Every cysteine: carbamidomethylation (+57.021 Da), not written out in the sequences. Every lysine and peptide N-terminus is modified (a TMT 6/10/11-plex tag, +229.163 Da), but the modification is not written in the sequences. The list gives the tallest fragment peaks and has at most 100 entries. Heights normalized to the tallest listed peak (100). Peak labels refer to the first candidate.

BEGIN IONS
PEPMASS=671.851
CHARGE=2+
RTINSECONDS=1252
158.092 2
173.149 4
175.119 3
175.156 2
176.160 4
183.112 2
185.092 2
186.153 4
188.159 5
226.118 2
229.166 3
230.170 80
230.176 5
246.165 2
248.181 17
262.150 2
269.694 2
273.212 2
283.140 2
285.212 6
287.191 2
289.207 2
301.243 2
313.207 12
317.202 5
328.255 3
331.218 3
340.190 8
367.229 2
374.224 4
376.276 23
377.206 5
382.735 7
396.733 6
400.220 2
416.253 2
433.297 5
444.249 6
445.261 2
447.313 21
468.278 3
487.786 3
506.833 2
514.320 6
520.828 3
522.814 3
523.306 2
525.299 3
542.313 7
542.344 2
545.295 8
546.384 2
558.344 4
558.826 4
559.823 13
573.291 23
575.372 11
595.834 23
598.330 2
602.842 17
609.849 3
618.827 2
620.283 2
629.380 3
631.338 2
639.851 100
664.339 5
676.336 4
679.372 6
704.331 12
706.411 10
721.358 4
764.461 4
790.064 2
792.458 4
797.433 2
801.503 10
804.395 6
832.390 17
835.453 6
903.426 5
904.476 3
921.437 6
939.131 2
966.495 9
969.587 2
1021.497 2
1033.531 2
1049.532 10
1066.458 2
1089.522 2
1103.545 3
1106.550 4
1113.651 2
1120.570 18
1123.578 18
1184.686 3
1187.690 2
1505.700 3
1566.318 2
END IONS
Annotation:
376.28,y(1)
447.31,y(2)
575.37,y(3)
706.41,y(4)
835.45,y(5)
966.50,y(6)
377.21,b(1)
558.34,y(3)-NH3
444.25,b(2)-CH4SO
573.29,b(3)-CH4SO
704.33,b(4)-CH4SO
832.39,b(5)-CH4SO
903.43,b(6)-CH4SO
639.85,parent-CH4SO^2
230.17,cleaved tag
Possible peptides:
#1 M[Oxidation]MEMQAK (confidence 0.90)
Formula: C50[13C]8H101N11[15N]2O16S3 | Calculated monoisotopic mass: 1341.6860 Da | Share of listed intensity explained: 46% | Bond coverage: 6 of 6 | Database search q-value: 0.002 | Observed mass: 1341.687 Da | Order not fixed by the main ion series: none
Further peaks fit a co-eluting peptide: SGPAPGTLGK [z=2] - b(2) 374.22, y(2) 433.30, b(4) 542.31, y(3) 546.38, b(7) 797.43, y(6) 801.50, y(8) 969.59

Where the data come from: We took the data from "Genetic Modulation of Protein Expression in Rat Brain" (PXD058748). Sample organism: Rattus norvegicus. Enzymatic digestion was performed using trypsin. Fragmentation by HCD; spectra measured on Orbitrap Fusion.